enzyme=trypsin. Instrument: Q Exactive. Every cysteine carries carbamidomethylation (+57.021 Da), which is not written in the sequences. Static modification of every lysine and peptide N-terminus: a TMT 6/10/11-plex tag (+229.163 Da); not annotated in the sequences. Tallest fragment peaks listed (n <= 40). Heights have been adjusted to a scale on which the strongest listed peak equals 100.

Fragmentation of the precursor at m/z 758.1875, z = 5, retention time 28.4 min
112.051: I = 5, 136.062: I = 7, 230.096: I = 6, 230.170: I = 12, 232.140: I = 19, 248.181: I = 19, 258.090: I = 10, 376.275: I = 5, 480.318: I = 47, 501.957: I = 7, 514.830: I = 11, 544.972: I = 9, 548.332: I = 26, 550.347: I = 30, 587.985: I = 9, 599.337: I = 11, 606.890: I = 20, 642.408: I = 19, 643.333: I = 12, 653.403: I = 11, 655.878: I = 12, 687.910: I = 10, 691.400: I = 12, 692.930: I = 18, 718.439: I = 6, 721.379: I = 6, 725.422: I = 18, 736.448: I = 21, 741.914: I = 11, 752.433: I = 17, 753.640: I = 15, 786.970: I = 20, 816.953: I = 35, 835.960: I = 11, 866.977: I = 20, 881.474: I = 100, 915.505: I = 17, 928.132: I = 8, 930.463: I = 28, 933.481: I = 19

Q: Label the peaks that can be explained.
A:
  230.096 internal PC-CO
  230.170 cleaved tag
  258.090 internal PC
  376.275 y(1)
  480.318 b(2)
  514.830 y(5)-H3PO4^2
  548.332 b(5)^2
  550.347 y(6)-H3PO4^2
  599.337 y(6)^2
  606.890 y(7)-H3PO4^2
  642.408 y(8)-H3PO4^2
  643.333 y(13)^3
  653.403 b(7)^2
  655.878 y(7)^2
  687.910 b(8)-H3PO4^2
  691.400 y(8)^2
  692.930 y(9)-H3PO4^2
  736.448 y(10)-H3PO4^2
  741.914 y(9)^2
  752.433 b(9)-H3PO4^2
  786.970 y(11)-H3PO4^2
  816.953 b(10)-H3PO4^2
  835.960 y(11)^2
  866.977 y(12)-H3PO4^2
  881.474 b(11)-H3PO4^2
  915.505 y(13)-H3PO4^2
  930.463 b(11)^2

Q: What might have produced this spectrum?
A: HIKEEPLS[Phospho]EEEPCTSTAIAS[Phospho]PEKK - very high, 99%

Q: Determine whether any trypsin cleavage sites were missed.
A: Number missed: 2, directly after K3 and K23.

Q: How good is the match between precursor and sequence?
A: m/z calculated: 758.1875. Resulting error: 0.0 ppm.

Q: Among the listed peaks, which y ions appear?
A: y1, y6, y7, y8, y9, y11 and y13.